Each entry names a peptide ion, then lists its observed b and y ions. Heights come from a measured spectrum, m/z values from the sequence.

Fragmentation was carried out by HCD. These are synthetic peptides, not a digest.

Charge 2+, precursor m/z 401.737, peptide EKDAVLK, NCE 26
{260.197, 100} y2
{430.302, 100} y4
{147.113, 93} y1
{258.145, 90} b2
{373.172, 23} b3
{543.277, 13} b5
{656.361, 13} b6
{328.684, 2} b6++

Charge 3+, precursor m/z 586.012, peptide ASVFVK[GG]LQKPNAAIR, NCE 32
{749.946, 100} y12++
{626.878, 86} y10++
{641.373, 84} y6
{676.412, 65} y11++
{1010.611, 30} y9
{897.526, 28} y8
{799.480, 24} y13++
{769.468, 23} y7
{159.076, 12} b2
{505.809, 12} y9++
{385.238, 10} y7++
{842.996, 10} y14++
{175.119, 9} y1
{258.145, 8} b3
{321.190, 8} y6++
{405.213, 8} b4
{544.320, 5} y5
{430.277, 4} y4
{1252.748, 4} y10
{359.240, 3} y3
{288.203, 2} y2
{449.267, 2} y8++
{746.420, 2} b6
{859.504, 2} b7

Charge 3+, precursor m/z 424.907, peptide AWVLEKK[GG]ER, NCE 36
{803.437, 100} y5
{674.394, 73} y4
{546.299, 51} y3
{458.764, 41} y6++
{916.521, 40} y6
{258.124, 39} b2
{337.701, 25} y4++
{175.119, 24} y1
{304.162, 16} y2
{508.298, 16} y7++
{402.222, 15} y5++
{1015.589, 4} y7
{357.192, 1} b3

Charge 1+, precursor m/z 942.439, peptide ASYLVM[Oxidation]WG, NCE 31
{409.154, 100} y3
{322.140, 86} b3
{435.224, 86} b4
{534.292, 34} b5
{262.119, 24} y2
{681.328, 15} b6
{508.222, 13} y4
{621.307, 4} y5

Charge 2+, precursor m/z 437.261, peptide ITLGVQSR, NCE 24
{659.383, 100} y6
{546.299, 65} y5
{215.139, 41} b2
{760.431, 38} y7
{330.195, 18} y6++
{390.210, 11} y3
{489.278, 9} y4
{380.719, 5} y7++
{262.151, 3} y2
{175.119, 1} y1
{385.245, 1} b4

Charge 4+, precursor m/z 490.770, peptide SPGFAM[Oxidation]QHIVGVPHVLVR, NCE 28
{592.663, 100} y16+++
{360.729, 83} y6++
{486.340, 52} y4
{720.452, 51} y6
{524.633, 48} y14+++
{185.092, 29} b2
{387.271, 27} y3
{573.656, 26} y15+++
{623.399, 19} y5
{488.309, 17} y9++
{786.446, 12} y14++
{876.541, 12} y8
{242.114, 11} b3
{613.380, 11} y11++
{438.774, 10} y8++
{620.811, 10} b12++
{625.014, 10} y17+++
{312.203, 8} y5++
{500.954, 8} y13+++
{544.851, 8} y10++
{975.610, 8} y9
{175.119, 7} y1
{436.690, 5} b8++
{492.247, 5} b14+++
{274.187, 4} y2
{389.182, 3} b4
{409.256, 3} y11+++
{677.409, 3} y12++
{750.927, 3} y13++
{493.232, 2} b9++
{542.766, 2} b10++
{410.264, 1} y7++
{1088.694, 1} y10

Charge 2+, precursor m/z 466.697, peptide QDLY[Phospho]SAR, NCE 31
{576.218, 100} y4
{333.188, 73} y3
{345.155, 52} y5++
{689.302, 45} y5
{175.119, 35} y1
{804.329, 23} y6
{246.156, 15} y2
{244.093, 10} b2
{357.177, 3} b3

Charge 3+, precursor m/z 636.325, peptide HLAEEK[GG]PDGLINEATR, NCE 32
{1085.559, 100} y10
{590.289, 80} y5
{703.373, 77} y6
{873.479, 66} y8
{251.150, 58} b2
{580.273, 29} b5
{988.506, 29} y9
{822.410, 27} b6
{543.283, 20} y10++
{816.457, 16} y7
{347.204, 15} y3
{476.246, 15} y4
{451.230, 13} b4
{175.119, 12} y1
{602.801, 9} b10++
{322.187, 8} b3
{411.709, 7} b6++
{664.352, 7} y11++
{276.167, 6} y2
{460.235, 6} b7++
{546.259, 6} b9++
{1204.596, 4} b10
{226.119, 2} b4++
{517.749, 2} b8++
{828.913, 2} y14++

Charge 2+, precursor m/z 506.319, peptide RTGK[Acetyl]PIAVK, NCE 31
{766.457, 100} b7
{865.525, 63} b8
{147.113, 59} y1
{485.283, 57} b4
{695.420, 45} b6
{348.214, 43} b6++
{383.732, 42} b7++
{246.181, 36} y2
{317.218, 20} y3
{243.145, 15} b4++
{291.672, 13} b5++
{527.355, 10} y5
{433.266, 7} b8++
{855.530, 4} y8
{258.156, 2} b2
{582.336, 2} b5
{430.302, 1} y4
{754.482, 1} y7